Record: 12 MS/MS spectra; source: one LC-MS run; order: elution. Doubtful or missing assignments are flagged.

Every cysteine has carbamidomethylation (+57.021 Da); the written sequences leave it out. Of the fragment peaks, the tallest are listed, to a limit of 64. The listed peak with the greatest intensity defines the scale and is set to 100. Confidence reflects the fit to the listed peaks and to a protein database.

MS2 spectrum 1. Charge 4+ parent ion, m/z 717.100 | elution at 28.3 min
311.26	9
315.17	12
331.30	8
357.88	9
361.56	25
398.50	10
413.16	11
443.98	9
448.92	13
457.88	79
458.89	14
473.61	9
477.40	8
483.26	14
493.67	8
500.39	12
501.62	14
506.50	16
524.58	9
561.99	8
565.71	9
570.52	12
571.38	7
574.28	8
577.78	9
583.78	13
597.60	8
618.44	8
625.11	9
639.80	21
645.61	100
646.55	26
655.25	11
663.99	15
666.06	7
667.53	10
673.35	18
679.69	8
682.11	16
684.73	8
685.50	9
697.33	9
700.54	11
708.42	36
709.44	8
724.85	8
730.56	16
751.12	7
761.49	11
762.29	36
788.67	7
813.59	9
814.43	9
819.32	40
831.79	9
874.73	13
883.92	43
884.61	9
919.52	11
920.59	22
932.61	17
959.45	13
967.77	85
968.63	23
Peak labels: 761.49 [y13^2], 819.32 [y14^2 +N[Deamidated]], 883.92 [y15^2 +E], 967.77 [y17^2 +PA], 645.61 [y17^3], 315.17 [b3 +RGT], 483.26 [b5 +PA], 570.52 [b6 +S], 730.56 [b7 +C], 932.61 [b9 +TT]
Matches:
  RGTPASCTTPAEN[Deamidated]GMVVHTQTDKLHR	likely
  RGTPASCTTPAENGMVVHTQ[Deamidated]TDKLHR	long shot
Too few site-determining ions to place the modification firmly.
From protein: Formate dehydrogenase subunit alpha (BK022_05315, A0A1S1P3A3)

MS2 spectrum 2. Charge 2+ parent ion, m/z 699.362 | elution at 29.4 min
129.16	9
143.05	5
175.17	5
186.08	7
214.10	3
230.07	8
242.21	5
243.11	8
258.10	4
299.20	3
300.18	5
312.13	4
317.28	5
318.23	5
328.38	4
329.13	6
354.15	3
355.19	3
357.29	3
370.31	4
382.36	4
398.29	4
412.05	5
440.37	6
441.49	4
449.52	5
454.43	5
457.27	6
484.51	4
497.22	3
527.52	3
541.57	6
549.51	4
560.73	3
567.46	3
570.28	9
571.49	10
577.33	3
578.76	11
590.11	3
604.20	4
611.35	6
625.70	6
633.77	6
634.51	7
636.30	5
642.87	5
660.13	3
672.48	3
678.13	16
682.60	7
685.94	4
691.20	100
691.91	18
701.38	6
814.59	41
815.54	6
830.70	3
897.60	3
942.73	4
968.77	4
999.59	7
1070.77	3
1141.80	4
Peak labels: 317.28 [y3 +GQI], 328.38 [b2 +[Carbamyl]-RK], 457.27 [b3 +E], 570.28 [b12^2], 242.21 [y2-H2O], 243.11 [y2-NH3], 299.20 [y3-H2O], 440.37 [b3-NH3], 691.20 [precursor-NH3^2]
Matches:
  [Carbamyl]-RKEPEAAAAGGGQI	long shot

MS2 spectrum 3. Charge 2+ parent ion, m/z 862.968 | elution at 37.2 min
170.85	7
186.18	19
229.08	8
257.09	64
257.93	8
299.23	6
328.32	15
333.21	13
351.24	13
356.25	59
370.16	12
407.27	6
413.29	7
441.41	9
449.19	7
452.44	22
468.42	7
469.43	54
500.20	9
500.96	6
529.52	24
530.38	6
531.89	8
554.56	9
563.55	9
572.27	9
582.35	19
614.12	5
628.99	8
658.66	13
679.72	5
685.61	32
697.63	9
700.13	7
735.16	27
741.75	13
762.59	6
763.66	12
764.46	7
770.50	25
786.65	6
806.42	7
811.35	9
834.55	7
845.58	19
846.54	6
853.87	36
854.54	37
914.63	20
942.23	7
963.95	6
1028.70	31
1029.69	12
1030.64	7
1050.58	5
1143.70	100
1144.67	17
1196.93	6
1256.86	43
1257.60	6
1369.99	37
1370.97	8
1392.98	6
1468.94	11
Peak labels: 333.21 [y3 +GTR], 529.52 [y5 +PV], 658.66 [y6 +E], 786.65 [y7 +K], 914.63 [y8 +Q], 1143.70 [y10 +NN[Deamidated]], 572.27 [y10^2], 1256.86 [y11 +I], 628.99 [y11^2], 1369.99 [y12 +L], 685.61 [y12^2], 1468.94 [y13 +V], 735.16 [y13^2], 770.50 [y14^2 +A], 186.18 [b2 +NA], 257.09 [b3 +A], 356.25 [b4 +V], 469.43 [b5 +L], 582.35 [b6 +I], 811.35 [b8 +NN[Deamidated]], 1196.93 [b11 +QKE], 1392.98 [b13 +PV], 563.55 [y10-H2O^2], 452.44 [b5-NH3], 679.72 [b7-NH3], 1050.58 [b10-NH3], 229.08 [a3], 328.32 [a4], 441.41 [a5], 554.56 [a6], 853.87 [precursor-H2O^2], 530.38 [y5 iso1], 1144.67 [y10 iso1], 1370.97 [y12 iso1]
Matches:
  NAAVLINN[Deamidated]QKEPVGTR	likely
  NAAVLIN[Deamidated]NQKEPVGTR	long shot
Too few site-determining ions to place the modification firmly.
From protein: Large ribosomal subunit protein uL14 (rplN, A9W4T0)

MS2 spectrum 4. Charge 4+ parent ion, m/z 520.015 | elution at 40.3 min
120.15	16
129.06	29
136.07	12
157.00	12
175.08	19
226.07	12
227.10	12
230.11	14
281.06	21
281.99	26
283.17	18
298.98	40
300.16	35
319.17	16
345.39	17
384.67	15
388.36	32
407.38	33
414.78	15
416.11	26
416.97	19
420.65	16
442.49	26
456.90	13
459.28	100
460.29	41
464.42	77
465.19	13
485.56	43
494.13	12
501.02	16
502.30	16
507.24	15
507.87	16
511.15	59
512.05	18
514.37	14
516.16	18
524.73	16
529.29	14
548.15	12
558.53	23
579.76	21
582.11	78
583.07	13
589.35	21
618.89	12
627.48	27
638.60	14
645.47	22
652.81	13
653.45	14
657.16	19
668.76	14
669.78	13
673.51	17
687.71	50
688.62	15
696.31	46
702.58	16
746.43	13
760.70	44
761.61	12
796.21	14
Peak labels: 175.08 [y1 +R], 345.39 [y3 +LG], 459.28 [y4 +N], 558.53 [y5 +V], 687.71 [y6 +E], 696.31 [b12^2], 464.42 [b12^3], 760.70 [b13^2 +E], 120.15 [immonium F], 460.29 [y4 iso1], 688.62 [y6 iso1]
Matches:
  RGFNN[Deamidated]IHAHDLNEVNLGR	long shot
  RGFN[Deamidated]NIHAHDLNEVNLGR	long shot
  RGFNNIHAHDLN[Deamidated]EVNLGR	long shot
Too few site-determining ions to place the modification firmly.

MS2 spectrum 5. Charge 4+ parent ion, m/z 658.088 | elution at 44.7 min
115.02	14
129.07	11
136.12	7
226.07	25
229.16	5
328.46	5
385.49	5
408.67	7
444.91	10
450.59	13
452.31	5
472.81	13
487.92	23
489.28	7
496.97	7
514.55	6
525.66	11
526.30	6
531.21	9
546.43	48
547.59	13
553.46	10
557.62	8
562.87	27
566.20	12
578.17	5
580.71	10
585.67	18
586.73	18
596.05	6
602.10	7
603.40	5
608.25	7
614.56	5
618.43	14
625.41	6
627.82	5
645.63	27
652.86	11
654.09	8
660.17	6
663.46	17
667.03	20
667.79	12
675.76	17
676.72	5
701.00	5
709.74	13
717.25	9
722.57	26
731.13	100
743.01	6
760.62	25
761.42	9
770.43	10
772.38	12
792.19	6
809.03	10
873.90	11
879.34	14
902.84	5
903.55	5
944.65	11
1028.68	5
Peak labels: 489.28 [y4], 546.43 [y5 +G], 645.63 [y6 +V], 760.62 [y7 +D], 944.65 [y9 +AL], 585.67 [y11^2 +PQ], 667.03 [b12^2], 731.13 [b13^2 +Q], 487.92 [b13^3], 879.34 [b16^2 +PQA], 770.43 [b7 or b14-H2O^2], 136.12 [immonium Y], 547.59 [y5 iso1]
Matches:
  [Carbamyl]-VYKGAAHPHEAQQPQALDVGSLNR	long shot

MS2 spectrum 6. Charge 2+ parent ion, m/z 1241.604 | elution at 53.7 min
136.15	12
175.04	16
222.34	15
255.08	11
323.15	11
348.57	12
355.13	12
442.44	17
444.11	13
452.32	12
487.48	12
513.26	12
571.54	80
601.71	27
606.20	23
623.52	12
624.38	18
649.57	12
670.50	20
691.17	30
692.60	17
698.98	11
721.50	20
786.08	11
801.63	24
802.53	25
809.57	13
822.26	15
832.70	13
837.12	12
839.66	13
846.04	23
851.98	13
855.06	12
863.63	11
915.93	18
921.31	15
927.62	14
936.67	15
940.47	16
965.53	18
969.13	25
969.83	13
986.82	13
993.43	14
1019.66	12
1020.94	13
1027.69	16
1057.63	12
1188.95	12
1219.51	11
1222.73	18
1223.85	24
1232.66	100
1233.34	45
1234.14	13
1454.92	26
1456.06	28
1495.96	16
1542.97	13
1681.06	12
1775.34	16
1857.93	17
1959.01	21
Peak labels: 175.04 [y1 +R], 571.54 [y5], 670.50 [y6 +V], 986.82 [y9 +AMN], 1057.63 [y10 +A], 1454.92 [y14], 837.12 [y16^2 +MS], 1857.93 [y18 +GQ], 1959.01 [y19 +T], 624.38 [b6], 809.57 [b8 +GQ], 940.47 [b9 +M], 1027.69 [b10 +S], 1495.96 [b15], 606.20 [b6-H2O], 1456.06 [y14 iso1]
Matches:
  HGLSQTGQMSPATQAAMNVPAEVR isolated at M+1	very likely
Mods: none
Explained intensity: 29%
From protein: L,D-transpeptidase family protein (KEC54_08040, A0A1P8QIM4)

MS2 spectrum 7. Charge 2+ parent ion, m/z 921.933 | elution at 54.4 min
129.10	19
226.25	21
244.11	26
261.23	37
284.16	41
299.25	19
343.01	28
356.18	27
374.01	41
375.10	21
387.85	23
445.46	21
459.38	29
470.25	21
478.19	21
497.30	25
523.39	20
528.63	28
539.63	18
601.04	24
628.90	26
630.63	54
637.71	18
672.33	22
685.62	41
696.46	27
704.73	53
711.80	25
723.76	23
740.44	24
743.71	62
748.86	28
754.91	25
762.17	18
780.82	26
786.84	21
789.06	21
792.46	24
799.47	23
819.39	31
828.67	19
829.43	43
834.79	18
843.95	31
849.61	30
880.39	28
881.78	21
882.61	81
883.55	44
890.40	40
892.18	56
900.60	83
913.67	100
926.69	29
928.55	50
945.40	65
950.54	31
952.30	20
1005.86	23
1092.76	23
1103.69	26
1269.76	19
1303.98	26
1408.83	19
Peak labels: 261.23 [y2 +NK], 374.01 [y3 +I], 630.63 [y5 +KQ], 743.71 [y6 +L], 945.40 [y8 +SD], 1092.76 [y9 +F], 704.73 [y12^2 +SNN], 762.17 [y13^2 +D], 523.39 [b4], 129.10 [y1-H2O], 244.11 [y2-NH3], 356.18 [y3-H2O], 880.39 [b7-H2O]
Matches:
  [Carbamyl]-NYDSNNFSDLKQINK	likely

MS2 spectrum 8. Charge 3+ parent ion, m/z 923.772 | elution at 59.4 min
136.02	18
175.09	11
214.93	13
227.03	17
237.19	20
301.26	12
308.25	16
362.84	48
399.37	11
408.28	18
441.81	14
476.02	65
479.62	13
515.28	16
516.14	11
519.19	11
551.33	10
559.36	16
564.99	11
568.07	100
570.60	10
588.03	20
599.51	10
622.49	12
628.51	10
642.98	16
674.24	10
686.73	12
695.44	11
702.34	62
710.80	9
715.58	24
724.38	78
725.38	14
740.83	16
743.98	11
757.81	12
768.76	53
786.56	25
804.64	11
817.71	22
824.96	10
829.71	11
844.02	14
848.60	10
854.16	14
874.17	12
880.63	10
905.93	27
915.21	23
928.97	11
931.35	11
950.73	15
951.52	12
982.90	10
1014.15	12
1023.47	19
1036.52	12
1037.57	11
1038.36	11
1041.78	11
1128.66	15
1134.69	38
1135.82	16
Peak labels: 175.09 [y1 +R], 724.38 [y7], 362.84 [y7^2], 476.02 [y9^2 +PE], 1037.57 [y10 +S], 1134.69 [y11 +P], 568.07 [y11^2], 237.19 [b2 +VH], 308.25 [b3 +A], 441.81 [b9^2], 515.28 [b10^2 +M[Oxidation]], 1128.66 [b11 +V], 564.99 [b11^2], 710.80 [b13^2 +YE], 768.76 [b14^2 +D], 1014.15 [b19-H2O^2], 136.02 [immonium Y], 725.38 [y7 iso1], 1135.82 [y11 iso1]
Matches:
  VHAYGGPEAM[Oxidation]VYEDVPSPEPGPGQIR isolated at M+1	near certain
Mods: oxidation on M10
Explained intensity: 46%

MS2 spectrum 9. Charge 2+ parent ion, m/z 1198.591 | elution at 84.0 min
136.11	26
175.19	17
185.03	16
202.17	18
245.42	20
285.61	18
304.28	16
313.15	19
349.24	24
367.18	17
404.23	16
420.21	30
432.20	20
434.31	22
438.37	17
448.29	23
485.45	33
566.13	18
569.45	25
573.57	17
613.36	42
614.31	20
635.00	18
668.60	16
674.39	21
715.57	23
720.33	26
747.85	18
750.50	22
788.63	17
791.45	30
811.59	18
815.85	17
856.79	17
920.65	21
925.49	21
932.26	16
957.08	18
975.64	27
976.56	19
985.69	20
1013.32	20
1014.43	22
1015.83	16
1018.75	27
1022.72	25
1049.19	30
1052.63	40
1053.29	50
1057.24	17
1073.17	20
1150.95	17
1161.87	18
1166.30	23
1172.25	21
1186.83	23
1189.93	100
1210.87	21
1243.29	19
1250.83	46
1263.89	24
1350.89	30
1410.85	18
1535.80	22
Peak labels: 175.19 [y1 +R], 485.45 [y3 +YF], 613.36 [y4 +Q], 750.50 [y5 +H], 1350.89 [y11], 1535.80 [y13 +GQ], 1052.63 [y19^2], 349.24 [b3 +YQG], 448.29 [b4 +V], 304.28 [y2-H2O], 614.31 [y4 iso1]
Matches:
  YQGVVALEGQSLEEAAHQYFR isolated at M+1	near certain
Mods: none
Explained intensity: 19%

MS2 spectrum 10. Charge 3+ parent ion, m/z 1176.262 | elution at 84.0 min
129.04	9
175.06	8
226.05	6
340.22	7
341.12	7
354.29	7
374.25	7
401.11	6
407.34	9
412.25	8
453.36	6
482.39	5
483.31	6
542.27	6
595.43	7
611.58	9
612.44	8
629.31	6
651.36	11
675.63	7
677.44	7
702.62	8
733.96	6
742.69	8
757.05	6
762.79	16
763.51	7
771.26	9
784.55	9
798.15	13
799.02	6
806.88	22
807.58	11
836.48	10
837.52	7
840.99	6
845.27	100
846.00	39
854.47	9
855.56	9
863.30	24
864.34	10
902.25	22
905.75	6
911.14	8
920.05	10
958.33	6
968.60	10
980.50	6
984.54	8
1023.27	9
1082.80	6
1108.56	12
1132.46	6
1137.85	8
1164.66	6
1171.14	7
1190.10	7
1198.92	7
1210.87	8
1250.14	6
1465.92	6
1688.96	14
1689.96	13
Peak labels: 175.06 [y1 +R], 407.34 [y3 +MT], 651.36 [y5 +DE], 980.50 [y8 +SEI], 1108.56 [y10 +GA], 675.63 [y12^2 +LQ], 1688.96 [y16], 845.27 [y16^2], 958.33 [y18^2 +LL], 1198.92 [y24^2], 629.31 [b7], 854.47 [b9 +KP], 742.69 [b15^2], 771.26 [b16^2 +G], 806.88 [b17^2 +A], 863.30 [b18^2 +L], 340.22 [b4-H2O], 341.12 [b4-NH3], 412.25 [b5-NH3], 611.58 [b7-H2O], 836.48 [b9-H2O], 1465.92 [b15-H2O], 1023.27 [b22-H2O^2], 1689.96 [y16 iso1]
Matches:
  QSAAASLKPFEPAGQGALLPGANLQGASEIDEMTR isolated at M+1	likely
  QSAAASLKPFEPAGQ[Deamidated]GALLPGANLQGASEIDEMTR	long shot
  QSAAASLKPFEPAGQGALLPGAN[Deamidated]LQGASEIDEMTR	long shot

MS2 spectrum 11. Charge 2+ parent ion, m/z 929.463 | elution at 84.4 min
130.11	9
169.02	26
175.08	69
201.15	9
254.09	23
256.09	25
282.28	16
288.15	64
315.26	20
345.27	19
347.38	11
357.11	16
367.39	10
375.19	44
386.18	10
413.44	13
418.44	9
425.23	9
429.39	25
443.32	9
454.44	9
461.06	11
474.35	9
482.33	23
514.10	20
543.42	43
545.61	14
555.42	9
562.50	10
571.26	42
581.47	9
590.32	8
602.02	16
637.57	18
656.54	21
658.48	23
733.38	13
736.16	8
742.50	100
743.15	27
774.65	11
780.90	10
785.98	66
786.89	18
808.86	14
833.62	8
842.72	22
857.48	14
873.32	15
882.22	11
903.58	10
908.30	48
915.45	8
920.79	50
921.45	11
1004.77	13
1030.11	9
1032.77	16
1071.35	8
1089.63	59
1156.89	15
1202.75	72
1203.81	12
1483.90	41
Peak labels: 345.27 [y3 +VAR], 474.35 [y4 +E], 637.57 [y5 +Y], 774.65 [y6 +H], 903.58 [y7 +E], 1032.77 [y8 +E], 1089.63 [y9 +G], 545.61 [y9^2], 1202.75 [y10 +L], 602.02 [y10^2], 658.48 [y11^2 +I], 1483.90 [y13 +PA], 742.50 [y13^2], 785.98 [y14^2 +S], 288.15 [b2 +[Carbamyl]-ML], 375.19 [b3 +S], 543.42 [b5 +PA], 656.54 [b6 +I], 357.11 [b3-H2O], 454.44 [b4-H2O], 347.38 [a3], 175.08 [b1 or y1], 842.72 [y15^2 or b15^2], 920.79 [precursor-H2O^2]
Matches:
  [Carbamyl]-MLSPAILGEEHYEVAR	very likely
Mods: carbamylation on the N-terminus
Explained intensity: 58%
From protein: ATP synthase subunit beta (atpD, A0A1S1P256)

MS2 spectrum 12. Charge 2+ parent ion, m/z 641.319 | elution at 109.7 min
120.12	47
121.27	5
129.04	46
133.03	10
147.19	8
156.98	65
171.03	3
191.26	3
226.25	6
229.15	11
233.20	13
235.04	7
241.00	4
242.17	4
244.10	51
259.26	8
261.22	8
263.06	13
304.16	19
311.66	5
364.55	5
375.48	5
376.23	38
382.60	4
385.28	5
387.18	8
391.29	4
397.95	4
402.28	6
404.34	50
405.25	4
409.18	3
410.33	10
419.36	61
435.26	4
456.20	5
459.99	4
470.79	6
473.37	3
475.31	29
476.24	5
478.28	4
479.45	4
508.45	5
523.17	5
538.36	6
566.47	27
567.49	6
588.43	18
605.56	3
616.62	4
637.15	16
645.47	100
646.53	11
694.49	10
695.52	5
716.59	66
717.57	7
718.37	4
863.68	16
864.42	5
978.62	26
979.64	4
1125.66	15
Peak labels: 147.19 [y1 +K], 244.10 [y2 +P], 404.34 [y3 +C], 475.31 [y4 +A], 588.43 [y5 +L], 645.47 [y6 +G], 716.59 [y7 +A], 863.68 [y8 +F], 978.62 [y9 +D], 1125.66 [y10 +F], 304.16 [b2 +[Carbamyl]-LF], 419.36 [b3 +D], 566.47 [b4 +F], 694.49 [b6 +AG], 226.25 [y2-H2O], 402.28 [b3-NH3], 391.29 [a3], 538.36 [a4], 120.12 [immonium F], 405.25 [y3 iso1], 476.24 [y4 iso1], 567.49 [b4 iso1], 646.53 [y6 iso1], 695.52 [b6 iso1], 717.57 [y7 iso1], 979.64 [y9 iso1]
Matches:
  [Carbamyl]-LFDFAGLACPK	very likely
Mods: carbamylation on the N-terminus
Explained intensity: 63%

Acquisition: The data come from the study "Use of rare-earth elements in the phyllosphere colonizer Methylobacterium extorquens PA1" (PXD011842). This one is from Methylorubrum extorquens PA1. The study examines how rare-earth elements such as La3+ regulate methanol dehydrogenases and other proteins in the phyllosphere bacterium Methylobacterium extorquens PA1. Proteomes of bacteria recovered from Arabidopsis thaliana leaves (in planta) were compared with those of bacteria grown on plates, and La3+-regulated proteins were identified in defined media. Cells lysed in 8 M urea by sonication, reduced with TCEP, alkylated with iodoacetamide, trypsin-digested, C18-desalted; nanoLC on a 50 cm EASY-Spray C18 column, Orbitrap Fusion DDA top-speed with HCD and ion-trap MS2. Sample details: strain: PA1; material: bacterial cells. Digestion was done with trypsin. These are HCD spectra acquired on Orbitrap Fusion. Low-resolution MS/MS; allow 0.5 m/z on fragment masses.